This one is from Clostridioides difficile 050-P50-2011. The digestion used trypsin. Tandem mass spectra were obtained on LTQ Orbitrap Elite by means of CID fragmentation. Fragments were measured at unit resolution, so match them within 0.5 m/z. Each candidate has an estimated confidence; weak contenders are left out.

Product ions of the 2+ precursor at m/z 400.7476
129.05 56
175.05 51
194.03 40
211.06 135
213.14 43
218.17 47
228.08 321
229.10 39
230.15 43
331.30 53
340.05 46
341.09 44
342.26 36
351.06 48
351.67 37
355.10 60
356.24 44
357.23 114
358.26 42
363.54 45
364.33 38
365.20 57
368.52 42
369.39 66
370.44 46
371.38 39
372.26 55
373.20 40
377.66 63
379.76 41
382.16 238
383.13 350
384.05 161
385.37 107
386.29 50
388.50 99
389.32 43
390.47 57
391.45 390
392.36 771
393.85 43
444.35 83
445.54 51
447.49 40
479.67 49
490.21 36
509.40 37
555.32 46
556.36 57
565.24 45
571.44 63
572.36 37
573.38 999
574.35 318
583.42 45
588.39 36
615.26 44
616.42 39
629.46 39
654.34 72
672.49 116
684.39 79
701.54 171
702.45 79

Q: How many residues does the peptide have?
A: 7 residues long.

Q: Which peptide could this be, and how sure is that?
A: VQEILAK (prob. 99%)

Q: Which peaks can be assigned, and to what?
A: y5 573.38; p-H2O²⁺ 391.45; b2 228.08; y5 iso1 574.35; y6 701.54; b2-NH3 211.06; b3 357.23; y4 444.35; y6-NH3 684.39; y6 iso1 702.45; b6 654.34; y5-NH3 556.36; y3 331.30; y2 218.17; b5 583.42

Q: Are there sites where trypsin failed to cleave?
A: Zero missed sites.